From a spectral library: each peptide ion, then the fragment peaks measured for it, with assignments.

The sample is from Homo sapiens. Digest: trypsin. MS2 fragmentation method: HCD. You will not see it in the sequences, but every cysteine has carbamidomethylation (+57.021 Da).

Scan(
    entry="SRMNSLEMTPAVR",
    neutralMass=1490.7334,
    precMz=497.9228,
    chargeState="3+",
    mz_values=[442.281, 818.392, 129.056, 674.372, 576.264, 689.344, 803.408, 819.386, 111.045, 543.330, 175.120, 785.406, 322.666, 425.252, 661.342, 548.268, 221.644, 331.180, 345.227, 920.263, 216.124, 129.104, 558.248, 452.621, 705.526, 783.386, 587.809, 374.475, 311.262, 490.317, 351.550, 385.958, 382.905, 345.142, 147.066, 172.747, 180.271, 196.799, 153.494, 129.063],
    intensity_values=[100, 52, 45, 45, 39, 32, 31, 30, 26, 24, 10, 10, 10, 10, 9, 9, 9, 9, 8, 8, 7, 7, 7, 7, 7, 6, 6, 6, 6, 5, 5, 5, 5, 5, 5, 4, 4, 4, 4, 4],
    assignment=["y4", "b7", "", "y6", "b5", "b6", "y7", "", "", "y5", "y1", "y7-H2O", "", "y4-NH3", "", "a5", "y4++", "", "y3", "", "", "", "b5-H2O", "", "", "", "", "", "", "", "", "", "", "", "", "", "", "", "", ""]
)
How sure: secure, 99%

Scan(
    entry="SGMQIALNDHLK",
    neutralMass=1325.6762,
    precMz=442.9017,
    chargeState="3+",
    mz_values=[498.271, 370.211, 810.444, 739.412, 626.328, 417.763, 247.111, 471.294, 517.791, 686.347, 517.300, 241.068, 405.727, 260.107, 462.270, 171.149, 545.306, 159.065, 404.160, 157.134, 145.061, 620.331, 394.884, 275.106, 923.532, 225.111, 591.820, 147.113, 685.424, 236.151, 129.102, 608.348, 637.333, 199.145, 201.124, 214.156, 117.066, 304.679, 403.360, 370.168, 130.086, 526.301, 225.092, 319.669, 239.096, 185.128, 525.250, 276.102, 434.238, 572.307, 1060.087, 574.798, 395.213, 527.278, 574.305, 288.204, 110.071, 317.129, 133.086, 226.014, 750.412, 477.755, 758.997, 659.395, 593.308, 480.224, 136.076, 397.258, 458.241, 223.094, 242.152, 120.081, 203.086, 260.197, 189.070, 161.075, 343.219, 173.092, 293.127, 149.074, 243.081, 199.181, 214.807, 197.128, 161.026, 178.496, 169.134, 134.992, 180.488, 118.087],
    intensity_values=[100, 81, 36, 35, 32, 30, 30, 28, 27, 26, 24, 24, 24, 21, 20, 18, 18, 17, 16, 16, 16, 16, 16, 15, 15, 15, 15, 13, 13, 10, 8, 8, 7, 7, 7, 6, 6, 6, 6, 6, 6, 6, 6, 6, 6, 5, 5, 5, 5, 5, 5, 5, 5, 5, 5, 5, 5, 4, 4, 4, 4, 4, 4, 4, 4, 4, 4, 4, 4, 4, 4, 4, 3, 3, 3, 3, 3, 3, 3, 3, 3, 3, 3, 3, 3, 3, 2, 2, 2, 2],
    assignment=["", "y6++", "y7", "y6", "y5", "", "", "", "y9-NH3++", "", "y9-H2O++", "", "y7++", "", "y8++", "", "", "", "b4", "", "b2", "y11++", "y10+++", "", "y8", "", "y10++", "y1", "", "", "y1-H2O", "", "", "", "", "", "a2", "", "", "", "y1-NH3", "y9++", "", "", "", "", "b10-H2O++", "b3", "", "", "", "", "", "", "", "", "H immonium", "int. GMQ", "", "", "", "", "", "", "", "int. LNDH", "", "y3", "", "", "", "", "", "y2", "", "", "", "", "", "", "", "", "", "", "", "", "", "", "", ""]
)
How sure: secure, 99%

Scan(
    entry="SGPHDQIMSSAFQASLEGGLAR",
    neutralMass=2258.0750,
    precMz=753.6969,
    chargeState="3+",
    mz_values=[802.441, 873.478, 473.283, 602.325, 120.081, 185.165, 1001.535, 735.333, 715.411, 1111.484, 1293.550, 1093.471, 547.240, 276.133, 502.715, 866.384, 1148.614, 213.160, 1149.599, 1292.554, 984.513, 1258.545, 175.119, 512.225, 729.326, 876.412, 511.721, 1022.432, 859.416, 622.257, 1113.505, 416.260, 953.417, 551.303, 186.087, 246.156, 494.200, 165.102, 954.407, 1040.443, 556.245, 501.278, 1059.494, 317.217, 806.383, 1178.531, 1063.500, 492.266, 433.695, 136.076, 855.466, 960.455, 983.523, 347.170, 805.362, 1095.453, 861.413, 159.091, 354.176, 973.981, 988.463, 243.135, 790.388, 935.403, 789.392, 1392.630, 419.697, 228.098, 468.205, 694.314, 531.272, 1004.423, 1275.551, 1045.489, 147.112, 269.123, 443.211, 328.186, 718.319, 693.809, 685.303, 1062.500, 1020.451, 200.102, 169.060, 584.317, 299.170, 707.344, 720.820, 215.139, 120.089, 936.420, 538.726, 395.693, 1177.548, 460.237, 784.435, 785.423, 520.723, 979.512],
    intensity_values=[100, 94, 61, 58, 52, 41, 37, 35, 34, 34, 31, 26, 26, 25, 23, 21, 20, 18, 14, 14, 14, 13, 13, 13, 13, 12, 11, 11, 11, 11, 10, 10, 10, 10, 9, 8, 8, 8, 8, 8, 8, 8, 8, 8, 8, 7, 7, 7, 7, 7, 7, 7, 6, 6, 6, 6, 5, 4, 4, 4, 4, 4, 4, 4, 4, 4, 4, 4, 3, 3, 3, 3, 3, 3, 3, 3, 3, 3, 3, 3, 3, 3, 3, 3, 3, 3, 3, 3, 3, 3, 3, 3, 3, 3, 3, 3, 3, 3, 3, 3],
    assignment=["y8", "y9", "y5", "y6", "F immonium", "", "y10", "b7", "y7", "b11", "", "b11-H2O", "b11-H2O++", "int. FQ", "", "b8", "y11", "", "", "", "y10-NH3", "b12", "y1", "b10-H2O++ iso1", "b14++", "", "b10-H2O++", "b10-H2O", "", "b6", "", "y4", "b9", "", "", "y2", "b5", "", "", "b10", "b11++", "", "", "", "", "", "", "y10-H2O++", "b8++", "", "y9-H2O", "", "y10-H2O", "int. AFQ", "", "", "", "", "", "", "", "int. LE", "", "b9-H2O", "", "", "", "", "b9-H2O++", "b13++ iso1", "", "", "", "", "", "", "", "", "b7-NH3", "b13++", "b13-NH3++", "", "", "int. QA", "", "y6-H2O", "int. GGLA", "a7", "b14-NH3++", "int. LE-CO", "", "", "", "", "", "", "y8-H2O", "y8-NH3", "b10++", ""]
)
How sure: secure, 99%